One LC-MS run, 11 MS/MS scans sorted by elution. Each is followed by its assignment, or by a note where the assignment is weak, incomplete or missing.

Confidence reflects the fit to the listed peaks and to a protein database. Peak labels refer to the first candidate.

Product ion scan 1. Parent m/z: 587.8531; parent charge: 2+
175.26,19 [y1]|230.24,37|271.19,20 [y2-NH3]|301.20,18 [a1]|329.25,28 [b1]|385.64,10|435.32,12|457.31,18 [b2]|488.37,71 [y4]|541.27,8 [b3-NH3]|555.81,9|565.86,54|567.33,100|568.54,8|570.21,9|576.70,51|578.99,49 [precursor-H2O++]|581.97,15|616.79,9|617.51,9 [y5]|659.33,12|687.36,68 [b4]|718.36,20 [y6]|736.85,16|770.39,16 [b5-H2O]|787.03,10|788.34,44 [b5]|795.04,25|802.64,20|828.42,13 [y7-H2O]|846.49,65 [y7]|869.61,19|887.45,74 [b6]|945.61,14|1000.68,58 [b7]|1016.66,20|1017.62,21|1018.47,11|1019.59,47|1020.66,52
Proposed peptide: [TMT6plex]-VQTETVLR
Estimated confidence: very high
Bonds covered: 7 of 7

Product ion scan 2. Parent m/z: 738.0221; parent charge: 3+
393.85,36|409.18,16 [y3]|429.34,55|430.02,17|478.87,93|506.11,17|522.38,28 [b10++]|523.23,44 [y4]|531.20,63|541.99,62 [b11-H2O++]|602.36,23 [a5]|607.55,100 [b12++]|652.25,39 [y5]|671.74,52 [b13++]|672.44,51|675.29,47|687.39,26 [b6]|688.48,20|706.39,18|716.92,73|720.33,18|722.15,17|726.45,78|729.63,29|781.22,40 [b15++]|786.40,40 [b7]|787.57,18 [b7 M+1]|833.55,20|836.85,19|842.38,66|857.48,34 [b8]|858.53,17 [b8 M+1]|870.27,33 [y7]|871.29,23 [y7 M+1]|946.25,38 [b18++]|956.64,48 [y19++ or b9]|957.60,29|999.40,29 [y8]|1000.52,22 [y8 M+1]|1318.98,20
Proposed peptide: [TMT6plex]-ASNAGGVAVSGLEMSQ[Deamidated]NSM[Oxidation]R
Estimated confidence: high
Bonds covered: 10 of 19

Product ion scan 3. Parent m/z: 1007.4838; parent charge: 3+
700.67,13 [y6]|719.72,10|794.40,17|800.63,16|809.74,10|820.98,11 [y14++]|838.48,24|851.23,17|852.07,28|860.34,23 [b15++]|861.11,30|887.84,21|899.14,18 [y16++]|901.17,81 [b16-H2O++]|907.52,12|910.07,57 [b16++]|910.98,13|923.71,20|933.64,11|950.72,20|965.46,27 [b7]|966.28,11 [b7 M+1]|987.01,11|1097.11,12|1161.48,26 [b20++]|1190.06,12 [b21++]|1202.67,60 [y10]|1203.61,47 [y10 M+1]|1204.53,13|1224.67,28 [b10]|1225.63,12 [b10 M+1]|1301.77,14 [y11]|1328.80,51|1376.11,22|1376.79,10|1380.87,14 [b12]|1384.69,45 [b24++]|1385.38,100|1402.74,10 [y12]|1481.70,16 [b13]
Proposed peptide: [TMT6plex]-TTGMVMDSGDGVTHTVPIYEGYNLPH
Estimated confidence: high
Bonds covered: 10 of 25

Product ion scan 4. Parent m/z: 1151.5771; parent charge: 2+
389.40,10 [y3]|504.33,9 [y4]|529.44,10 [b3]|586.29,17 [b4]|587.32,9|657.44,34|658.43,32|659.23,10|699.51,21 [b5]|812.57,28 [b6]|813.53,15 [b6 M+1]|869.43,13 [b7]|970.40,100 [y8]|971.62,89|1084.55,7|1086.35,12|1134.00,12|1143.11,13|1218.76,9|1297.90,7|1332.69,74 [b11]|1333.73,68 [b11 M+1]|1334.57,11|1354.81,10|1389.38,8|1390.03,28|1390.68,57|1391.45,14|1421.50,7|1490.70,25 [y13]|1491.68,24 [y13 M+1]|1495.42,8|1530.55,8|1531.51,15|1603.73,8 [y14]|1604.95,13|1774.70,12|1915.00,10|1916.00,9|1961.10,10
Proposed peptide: [TMT6plex]-LSVGLIGSC[Carbamidomethyl]TN[Deamidated]SSYEDLTR
Estimated confidence: high
Bonds covered: 8 of 18

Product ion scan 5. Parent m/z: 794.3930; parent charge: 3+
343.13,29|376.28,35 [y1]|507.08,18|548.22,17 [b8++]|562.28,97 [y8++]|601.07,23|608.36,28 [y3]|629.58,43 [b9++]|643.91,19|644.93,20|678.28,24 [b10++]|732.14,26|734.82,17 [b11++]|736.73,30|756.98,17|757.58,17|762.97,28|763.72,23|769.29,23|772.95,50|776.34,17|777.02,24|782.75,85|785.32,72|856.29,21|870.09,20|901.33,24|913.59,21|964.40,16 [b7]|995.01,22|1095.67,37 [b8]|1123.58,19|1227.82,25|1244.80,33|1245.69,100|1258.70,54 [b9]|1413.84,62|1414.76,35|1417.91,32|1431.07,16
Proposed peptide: [TMT6plex]-NFSLDTGMYPLGSC[Carbamidomethyl]TMK[TMT6plex] at M+1
Estimated confidence: moderate

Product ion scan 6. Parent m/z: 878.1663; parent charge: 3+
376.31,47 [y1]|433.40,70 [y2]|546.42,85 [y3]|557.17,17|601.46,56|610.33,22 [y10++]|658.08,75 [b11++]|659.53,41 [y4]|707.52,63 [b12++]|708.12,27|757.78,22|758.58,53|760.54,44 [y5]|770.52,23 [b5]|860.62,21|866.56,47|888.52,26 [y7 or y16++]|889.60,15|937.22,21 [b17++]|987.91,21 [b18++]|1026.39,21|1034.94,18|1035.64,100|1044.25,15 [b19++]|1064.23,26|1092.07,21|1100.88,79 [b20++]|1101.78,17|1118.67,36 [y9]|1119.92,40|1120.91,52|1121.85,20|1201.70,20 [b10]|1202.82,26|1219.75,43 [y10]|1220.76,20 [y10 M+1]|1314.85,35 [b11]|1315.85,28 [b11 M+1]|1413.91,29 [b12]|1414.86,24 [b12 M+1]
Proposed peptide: [TMT6plex]-ILQSVSGSEAIVTN[Deamidated]DGATILGK[TMT6plex]
Estimated confidence: high
Bonds covered: 10 of 21

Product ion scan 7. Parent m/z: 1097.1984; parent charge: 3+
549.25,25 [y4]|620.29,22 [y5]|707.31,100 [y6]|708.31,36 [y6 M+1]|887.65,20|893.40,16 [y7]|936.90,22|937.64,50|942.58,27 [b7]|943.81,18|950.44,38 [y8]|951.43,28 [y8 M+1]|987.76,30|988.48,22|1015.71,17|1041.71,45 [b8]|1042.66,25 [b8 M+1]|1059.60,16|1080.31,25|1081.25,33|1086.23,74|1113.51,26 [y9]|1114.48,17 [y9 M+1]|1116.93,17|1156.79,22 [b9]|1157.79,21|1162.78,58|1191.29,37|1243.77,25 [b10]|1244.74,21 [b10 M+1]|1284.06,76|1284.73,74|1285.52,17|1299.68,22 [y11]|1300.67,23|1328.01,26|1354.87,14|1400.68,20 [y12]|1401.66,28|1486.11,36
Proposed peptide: [TMT6plex]-VVVSNTLVDSP[Oxidation]C[Carbamidomethyl]C[Carbamidomethyl]LVTGEYGWSANMER at M+1
Estimated confidence: moderate
Not ruled out: [TMT6plex]-VVVSNTLVDSPC[Carbamidomethyl]C[Carbamidomethyl]LVTGEYGWSANM[Oxidation]ER at M+1, very low; [TMT6plex]-VVVSNTLVDSPC[Carbamidomethyl]C[Carbamidomethyl]LVTGEYGWSAN[Deamidated]M[Oxidation]ER, very low

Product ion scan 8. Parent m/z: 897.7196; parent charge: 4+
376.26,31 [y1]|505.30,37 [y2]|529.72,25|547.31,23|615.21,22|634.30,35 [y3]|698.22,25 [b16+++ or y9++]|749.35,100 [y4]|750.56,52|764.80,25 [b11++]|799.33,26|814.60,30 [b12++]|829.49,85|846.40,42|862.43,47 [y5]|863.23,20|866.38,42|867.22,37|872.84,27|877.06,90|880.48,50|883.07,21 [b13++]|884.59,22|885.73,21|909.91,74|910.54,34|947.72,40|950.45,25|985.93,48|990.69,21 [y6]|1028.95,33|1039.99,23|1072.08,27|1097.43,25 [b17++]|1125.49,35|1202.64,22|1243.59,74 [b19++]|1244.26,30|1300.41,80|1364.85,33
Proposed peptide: [TMT6plex]-TDQLTHLYTLIVHPDN[Deamidated]TYEIQIDEEK[TMT6plex]
Estimated confidence: moderate
Not ruled out: [TMT6plex]-TDQ[Deamidated]LTHLYTLIVHPDNTYEIQIDEEK[TMT6plex], very low

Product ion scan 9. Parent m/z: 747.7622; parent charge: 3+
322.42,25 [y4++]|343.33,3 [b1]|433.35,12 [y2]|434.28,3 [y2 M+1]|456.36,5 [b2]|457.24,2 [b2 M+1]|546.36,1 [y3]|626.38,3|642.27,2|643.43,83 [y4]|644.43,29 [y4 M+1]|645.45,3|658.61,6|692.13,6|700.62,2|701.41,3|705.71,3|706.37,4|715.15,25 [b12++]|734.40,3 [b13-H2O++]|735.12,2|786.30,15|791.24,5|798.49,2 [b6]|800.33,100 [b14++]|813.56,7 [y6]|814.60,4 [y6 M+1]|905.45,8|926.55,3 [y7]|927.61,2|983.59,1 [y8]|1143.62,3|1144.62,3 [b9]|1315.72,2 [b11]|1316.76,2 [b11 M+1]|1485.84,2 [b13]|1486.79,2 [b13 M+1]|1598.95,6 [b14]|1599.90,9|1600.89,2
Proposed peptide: [TMT6plex]-ILGLGDQ[Deamidated]GC[Carbamidomethyl]NGIGIPIGK[TMT6plex]
Estimated confidence: low
Not ruled out: [TMT6plex]-ILGLGDQGC[Carbamidomethyl]N[Deamidated]GIGIPIGK[TMT6plex], very low

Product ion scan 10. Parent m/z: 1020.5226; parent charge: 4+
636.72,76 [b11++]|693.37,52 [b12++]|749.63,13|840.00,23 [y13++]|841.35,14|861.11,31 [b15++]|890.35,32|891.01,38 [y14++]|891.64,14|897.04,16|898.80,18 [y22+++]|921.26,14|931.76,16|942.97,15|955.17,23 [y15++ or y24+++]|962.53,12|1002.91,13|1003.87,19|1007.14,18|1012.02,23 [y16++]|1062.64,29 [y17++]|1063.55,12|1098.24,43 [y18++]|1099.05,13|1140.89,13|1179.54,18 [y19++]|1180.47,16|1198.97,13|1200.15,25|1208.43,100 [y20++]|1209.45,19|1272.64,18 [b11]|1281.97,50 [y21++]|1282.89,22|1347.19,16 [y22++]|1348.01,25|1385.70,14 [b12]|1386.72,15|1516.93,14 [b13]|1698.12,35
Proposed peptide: [TMT6plex]-AEEDIGAGDQGIMFGYATNETPELMPLSHLLATK[TMT6plex] at M+1
Estimated confidence: high
Bonds covered: 10 of 33

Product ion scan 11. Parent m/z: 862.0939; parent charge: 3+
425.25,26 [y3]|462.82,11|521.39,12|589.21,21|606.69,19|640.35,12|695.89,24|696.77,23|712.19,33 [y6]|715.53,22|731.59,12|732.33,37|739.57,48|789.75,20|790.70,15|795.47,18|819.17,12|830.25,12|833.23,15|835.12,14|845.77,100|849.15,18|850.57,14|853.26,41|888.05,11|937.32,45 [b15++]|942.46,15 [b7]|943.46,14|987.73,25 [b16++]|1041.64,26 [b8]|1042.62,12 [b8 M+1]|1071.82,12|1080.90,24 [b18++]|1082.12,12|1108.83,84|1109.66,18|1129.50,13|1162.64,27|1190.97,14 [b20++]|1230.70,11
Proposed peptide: [TMT6plex]-VVVSNTLVDSPC[Carbamidomethyl]C[Carbamidomethyl]LVTGEYGW
Estimated confidence: low

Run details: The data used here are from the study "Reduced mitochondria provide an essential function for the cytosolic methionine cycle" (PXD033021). Species sampled: Paratrimastix pyriformis. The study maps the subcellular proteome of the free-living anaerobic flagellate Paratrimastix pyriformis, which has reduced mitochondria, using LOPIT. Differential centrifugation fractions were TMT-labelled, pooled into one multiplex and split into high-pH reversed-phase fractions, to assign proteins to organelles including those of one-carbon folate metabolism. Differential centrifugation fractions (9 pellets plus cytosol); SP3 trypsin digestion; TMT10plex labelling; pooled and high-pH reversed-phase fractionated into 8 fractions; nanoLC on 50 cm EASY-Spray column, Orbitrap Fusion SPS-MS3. Experimental condition: material: cells; tmt channels: differential centrifugation subcellular fractions (LOPIT). Proteins were proteolysed with trypsin. How were the spectra acquired? On Orbitrap Fusion, using CID. Fragments were measured at unit resolution, so match them within 0.5 m/z.